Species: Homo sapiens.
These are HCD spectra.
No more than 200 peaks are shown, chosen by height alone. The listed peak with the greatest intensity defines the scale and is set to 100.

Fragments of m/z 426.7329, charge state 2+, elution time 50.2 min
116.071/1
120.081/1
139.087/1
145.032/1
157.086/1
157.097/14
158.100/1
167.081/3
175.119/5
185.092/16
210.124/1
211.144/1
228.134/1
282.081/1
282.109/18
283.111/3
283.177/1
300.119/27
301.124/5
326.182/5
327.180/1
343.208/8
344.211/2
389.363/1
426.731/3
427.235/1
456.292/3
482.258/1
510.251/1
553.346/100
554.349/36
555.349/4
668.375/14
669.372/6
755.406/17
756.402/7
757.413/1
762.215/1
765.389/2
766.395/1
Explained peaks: 553.35 = y5; 554.35 = y5 iso1; 300.12 = b3; 282.11 = b3-H2O; 755.41 = y7; 185.09 = b2; 668.38 = y6; 157.10 = a2; 343.21 = y3; 756.40 = y7 iso1; 669.37 = y6 iso1; 326.18 = y3-NH3; 175.12 = y1; 301.12 = b3 iso1; 555.35 = y5 iso2; 426.73 = prec 2+; 283.11 = b3-H2O iso1; 456.29 = y4; 167.08 = b2-H2O; 344.21 = y3 iso1; 510.25 = b5; 482.26 = a5; 211.14 = internal PL; 427.24 = prec 2+ iso1; 158.10 = a2 iso1
Ranked matches:
#1 PSDPLPAR [high]
Modified residues: none
Molecular formula: C37H61N11O12
Theoretical neutral mass: 851.4501 Da
Backbone bonds with an ion: 6 of 7
Protein match: Sorting nexin-15 (SNX15, Q9NRS6)
Location: 307-314
Measured neutral mass: 851.451 Da